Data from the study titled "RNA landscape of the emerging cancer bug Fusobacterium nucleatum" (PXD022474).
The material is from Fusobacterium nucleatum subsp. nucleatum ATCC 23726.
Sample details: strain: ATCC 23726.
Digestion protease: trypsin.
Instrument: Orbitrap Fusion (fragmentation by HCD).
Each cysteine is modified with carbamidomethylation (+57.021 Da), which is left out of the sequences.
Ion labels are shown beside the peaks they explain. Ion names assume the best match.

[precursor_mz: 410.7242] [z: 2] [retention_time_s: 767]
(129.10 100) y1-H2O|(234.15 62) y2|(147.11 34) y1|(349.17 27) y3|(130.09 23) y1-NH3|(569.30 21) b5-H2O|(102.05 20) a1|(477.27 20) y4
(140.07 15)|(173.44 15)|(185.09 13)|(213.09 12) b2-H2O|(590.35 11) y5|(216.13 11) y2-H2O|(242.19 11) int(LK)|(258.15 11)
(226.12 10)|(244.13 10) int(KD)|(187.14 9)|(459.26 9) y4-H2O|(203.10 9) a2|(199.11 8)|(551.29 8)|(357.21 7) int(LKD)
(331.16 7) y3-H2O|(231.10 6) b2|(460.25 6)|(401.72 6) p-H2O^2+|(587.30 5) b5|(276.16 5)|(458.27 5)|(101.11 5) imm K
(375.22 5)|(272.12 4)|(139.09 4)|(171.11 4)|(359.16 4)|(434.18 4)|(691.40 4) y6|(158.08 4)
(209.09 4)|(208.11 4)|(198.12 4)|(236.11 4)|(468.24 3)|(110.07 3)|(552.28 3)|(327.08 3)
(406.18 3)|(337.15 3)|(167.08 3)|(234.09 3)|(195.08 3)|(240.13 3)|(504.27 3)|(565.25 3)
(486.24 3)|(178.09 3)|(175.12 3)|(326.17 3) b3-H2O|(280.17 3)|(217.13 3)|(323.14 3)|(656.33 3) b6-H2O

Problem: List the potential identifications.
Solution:
  ETLKDSK: 99%

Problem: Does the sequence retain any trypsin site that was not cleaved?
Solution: The enzyme failed to cut after K4, giving a count of 1.

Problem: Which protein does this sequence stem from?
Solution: Lon protease (lon, Q8RHK0), residues 113 to 119.

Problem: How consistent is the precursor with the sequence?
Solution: By calculation the m/z is 410.7242, which means an error of +0.1 ppm.

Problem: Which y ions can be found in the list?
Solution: y1, y2, y3, y4, y5 and y6.